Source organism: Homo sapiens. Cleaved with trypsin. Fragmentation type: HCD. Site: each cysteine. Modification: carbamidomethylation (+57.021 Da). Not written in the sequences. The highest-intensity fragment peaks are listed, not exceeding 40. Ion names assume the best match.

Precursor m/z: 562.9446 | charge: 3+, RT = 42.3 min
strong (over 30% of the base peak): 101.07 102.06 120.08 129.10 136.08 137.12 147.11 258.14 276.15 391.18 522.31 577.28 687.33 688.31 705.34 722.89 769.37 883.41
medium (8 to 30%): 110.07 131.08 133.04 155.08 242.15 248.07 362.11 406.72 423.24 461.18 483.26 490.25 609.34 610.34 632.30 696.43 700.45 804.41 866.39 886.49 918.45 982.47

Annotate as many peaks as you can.
101.07 -> imm Q; 102.06 -> imm E; 120.08 -> imm F; 129.10 -> y1-H2O; 133.04 -> imm C(cam); 147.11 -> y1; 248.07 -> internal SC; 258.14 -> y2-H2O; 276.15 -> y2; 362.11 -> internal SCN; 391.18 -> y3; 423.24 -> b3; 461.18 -> internal VSCN; 490.25 -> y4; 522.31 -> b4; 577.28 -> y5; 609.34 -> b5; 687.33 -> y6-H2O; 688.31 -> y6-NH3; 705.34 -> y6; 769.37 -> b6; 804.41 -> y7; 866.39 -> b7-NH3; 883.41 -> b7; 918.45 -> y8; 982.47 -> b8

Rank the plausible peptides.
- KFFVSCNVQSVDEK [99%]

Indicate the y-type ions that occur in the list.
y1, y2, y3, y4, y5, y6, y7 and y8.

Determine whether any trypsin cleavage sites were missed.
Yes, 1: after K1.